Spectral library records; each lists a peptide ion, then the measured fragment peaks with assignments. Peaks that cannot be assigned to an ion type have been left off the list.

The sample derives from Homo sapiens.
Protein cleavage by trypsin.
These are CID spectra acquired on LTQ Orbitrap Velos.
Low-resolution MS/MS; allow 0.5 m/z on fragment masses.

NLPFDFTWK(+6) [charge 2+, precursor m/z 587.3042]
947.57; 8 (y7+ 13C) / 946.60; 100 (y7+) / 578.09; 9 (precursor-H2O++) / 530.37; 2 (y8++) / 473.85; 41 (y7++) / 228.21; 13 (b2+) / 200.16; 11 (a2+)
ID confidence: near certain